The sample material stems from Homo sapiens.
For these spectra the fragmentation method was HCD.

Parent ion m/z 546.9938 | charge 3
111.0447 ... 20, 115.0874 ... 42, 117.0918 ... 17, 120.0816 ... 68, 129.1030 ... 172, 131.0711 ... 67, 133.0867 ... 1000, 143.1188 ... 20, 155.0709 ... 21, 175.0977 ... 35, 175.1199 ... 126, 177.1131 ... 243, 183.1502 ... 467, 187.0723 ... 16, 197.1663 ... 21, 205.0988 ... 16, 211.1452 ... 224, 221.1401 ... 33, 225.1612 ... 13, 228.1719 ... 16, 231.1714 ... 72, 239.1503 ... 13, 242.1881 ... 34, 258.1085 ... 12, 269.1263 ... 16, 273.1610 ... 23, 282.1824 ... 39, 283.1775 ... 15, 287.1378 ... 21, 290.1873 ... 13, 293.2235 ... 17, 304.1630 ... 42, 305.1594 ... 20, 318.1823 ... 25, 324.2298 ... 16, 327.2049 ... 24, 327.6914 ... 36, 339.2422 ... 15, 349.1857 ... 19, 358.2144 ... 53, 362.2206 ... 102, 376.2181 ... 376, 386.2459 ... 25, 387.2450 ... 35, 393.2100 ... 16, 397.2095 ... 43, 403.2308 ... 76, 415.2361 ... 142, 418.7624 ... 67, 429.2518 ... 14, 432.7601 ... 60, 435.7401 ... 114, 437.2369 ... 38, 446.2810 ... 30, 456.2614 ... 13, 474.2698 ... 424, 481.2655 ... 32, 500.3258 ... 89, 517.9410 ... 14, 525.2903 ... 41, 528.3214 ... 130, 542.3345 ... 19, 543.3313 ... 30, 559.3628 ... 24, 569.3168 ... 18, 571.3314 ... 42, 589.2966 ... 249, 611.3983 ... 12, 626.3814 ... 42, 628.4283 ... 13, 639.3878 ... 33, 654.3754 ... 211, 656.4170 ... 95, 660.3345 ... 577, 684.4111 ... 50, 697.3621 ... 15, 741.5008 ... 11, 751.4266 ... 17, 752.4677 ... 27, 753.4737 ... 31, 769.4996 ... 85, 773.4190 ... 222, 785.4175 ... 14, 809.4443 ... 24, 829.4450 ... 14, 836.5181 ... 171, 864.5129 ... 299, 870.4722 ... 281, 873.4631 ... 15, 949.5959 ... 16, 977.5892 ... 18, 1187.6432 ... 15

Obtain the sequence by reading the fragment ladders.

The precursor m/z of 546.9938 at charge 3+ translates to a neutral mass of 1637.960 Da.

For the y series, read from the C-terminus and start from water plus a proton (19.018):
y1 175.1199: +156.1021 = R
y2 304.1630: +129.0431 = E
y3 403.2308: +99.0678 = V
y4 474.2698: +71.0390 = A
y5 589.2966: +115.0268 = D
y6 660.3345: +71.0379 = A
y7 773.4190: +113.0845 = L/I
y8 870.4722: +97.0532 = P
y(n) 1187.6432: +317.1710 = an unread stretch
MH+ minus the last y ion: 451.32 = an unread stretch

b ladder, read from the N-terminal end, beginning with a proton (1.007):
b2 242.1881: +241.1808 = perhaps K + L/I (order unknown)
b3 339.2422: +97.0541 = P
b(n) 656.4170: +317.1748 = an unread stretch
b(n) 769.4996: +113.0826 = L/I

From b 339.2422, y 1187.6432 and the neutral mass: 113.09 = L/I
From b 656.4170, y 1187.6432 and the neutral mass: 204.09 = perhaps F + G (order unknown)

Sequence with mass gaps: [gap 241.1808]PL[gap 204.09]LPLADAVER. L = Leu or Ile.

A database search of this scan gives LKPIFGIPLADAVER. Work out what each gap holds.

241.1808: LK, 241.179 by calculation
204.09: FG, 204.090 by calculation
The whole peptide comes to 1637.950 Da, against 1637.960 measured.

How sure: 99%
Fragment ions:
- 120.0816: immonium F
- 175.1199: y1
- 225.1612: b2-NH3
- 242.1881: b2
- 258.1085: int. ADA
- 282.1824: int. PLA
- 287.1378: y2-NH3
- 304.1630: y2
- 318.1823: int. IFG
- 324.2298: int. IPL
- 339.2422: b3
- 358.2144: int. PIF
- 397.2095: int. PLAD
- 403.2308: y3
- 415.2361: int. PIFG
- 435.7401: y8^2
- 456.2614: y4-H2O
- 474.2698: y4
- 528.3214: int. PIFGI
- 589.2966: y5
- 639.3878: b6-NH3
- 656.4170: b6
- 660.3345: y6
- 741.5008: a7
- 752.4677: b7-NH3
- 769.4996: b7
- 773.4190: y7
- 870.4722: y8
- 1187.6432: y11